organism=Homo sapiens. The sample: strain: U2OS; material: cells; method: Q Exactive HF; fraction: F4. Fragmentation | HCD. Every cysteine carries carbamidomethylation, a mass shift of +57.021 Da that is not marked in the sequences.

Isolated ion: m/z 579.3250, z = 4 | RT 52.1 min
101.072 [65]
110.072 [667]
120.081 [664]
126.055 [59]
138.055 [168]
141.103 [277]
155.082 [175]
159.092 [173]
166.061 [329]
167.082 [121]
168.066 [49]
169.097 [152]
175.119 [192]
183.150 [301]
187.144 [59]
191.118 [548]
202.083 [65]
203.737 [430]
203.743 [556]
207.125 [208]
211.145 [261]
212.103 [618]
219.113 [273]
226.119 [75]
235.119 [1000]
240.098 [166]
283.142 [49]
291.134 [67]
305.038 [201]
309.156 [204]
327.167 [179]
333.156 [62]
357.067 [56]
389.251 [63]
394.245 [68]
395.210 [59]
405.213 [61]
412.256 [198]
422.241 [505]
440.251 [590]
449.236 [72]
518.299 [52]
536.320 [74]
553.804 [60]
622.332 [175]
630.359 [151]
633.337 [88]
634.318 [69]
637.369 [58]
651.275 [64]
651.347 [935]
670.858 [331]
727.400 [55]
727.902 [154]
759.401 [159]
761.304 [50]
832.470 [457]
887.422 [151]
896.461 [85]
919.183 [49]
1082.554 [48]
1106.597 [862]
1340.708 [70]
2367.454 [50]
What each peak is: 235.12 (int. PH) | 651.35 (b7+) | 1106.60 (y9+) | 110.07 (Imm-H) | 212.10 (int. PN) | 440.25 (b5+) | 422.24 (b5-H2O+) | 832.47 (y14++) | 670.86 (y11++) | 183.15 (int. LP-CO) | 141.10 (a2+) | 211.15 (int. LP) | 207.13 (int. PH-CO) | 309.16 (b4-H2O+) | 412.26 (a5+) | 175.12 (y1+) | 327.17 (b4+) | 622.33 (y10++) | 759.40 (y6+) | 169.10 (b2+) | 630.36 (y5+) | 633.34 (b7-H2O+) | 896.46 (y7+) | 226.12 (b3+) | 1340.71 (y11+) | 634.32 (b7-NH3+) | 553.80 (y9++) | 727.40 (y12++)
Best hit: PAGTLPNPLLPHPLHENEVLR (prob. 99%)
Matched intensity: 62%
From protein: Atrophin-1 (ATN1, P54259)
Residues: 1095-1115